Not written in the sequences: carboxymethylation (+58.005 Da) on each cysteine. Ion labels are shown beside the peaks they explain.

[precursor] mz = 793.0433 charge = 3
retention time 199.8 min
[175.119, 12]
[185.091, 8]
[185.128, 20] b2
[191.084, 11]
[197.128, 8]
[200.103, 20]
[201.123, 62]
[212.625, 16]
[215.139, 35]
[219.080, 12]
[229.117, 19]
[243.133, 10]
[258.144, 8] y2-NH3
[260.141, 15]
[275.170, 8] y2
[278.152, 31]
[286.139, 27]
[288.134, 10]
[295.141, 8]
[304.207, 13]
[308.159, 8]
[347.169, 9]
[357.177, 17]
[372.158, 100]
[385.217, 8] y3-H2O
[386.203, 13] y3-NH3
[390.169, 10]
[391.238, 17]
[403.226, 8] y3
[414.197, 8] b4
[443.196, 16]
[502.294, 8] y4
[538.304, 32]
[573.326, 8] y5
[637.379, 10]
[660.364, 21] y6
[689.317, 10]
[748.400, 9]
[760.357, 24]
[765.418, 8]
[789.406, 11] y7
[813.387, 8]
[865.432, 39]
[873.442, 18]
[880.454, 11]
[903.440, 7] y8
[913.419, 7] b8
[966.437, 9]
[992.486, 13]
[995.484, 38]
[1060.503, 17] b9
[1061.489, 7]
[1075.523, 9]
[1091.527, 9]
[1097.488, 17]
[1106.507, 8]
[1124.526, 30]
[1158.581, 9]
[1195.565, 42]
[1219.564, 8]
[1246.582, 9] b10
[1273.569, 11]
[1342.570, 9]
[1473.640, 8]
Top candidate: AINDLDRDFWNNNESAVQQK
Confidence: very likely
Calculated mass: 2376.1095 Da | Share of listed intensity explained: 15% | Bond coverage: 12 of 19 | Protein's organism: Callithrix jacchus | Order not shown by the fragments: A1-I2, N3-D4, L5-D8, Q19-K20
Likely interfering peptide: EIM(+15.99)AEDDQVFLMK [z=2] - b2 243.133, y2 278.152, b3 390.169, y3 391.238, y4 538.304, y7 880.454, y8 995.484, y9 1124.526, y10 1195.565

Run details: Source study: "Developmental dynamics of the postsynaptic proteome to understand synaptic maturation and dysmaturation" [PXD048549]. Organisms in this study: Callithrix jacchus and Mus musculus. Sample conditions: health: normal; time: adult; extract: postsynaptic density fraction. For digestion, trypsin was used. Acquisition details: instrument Q Exactive HF-X, fragmentation HCD.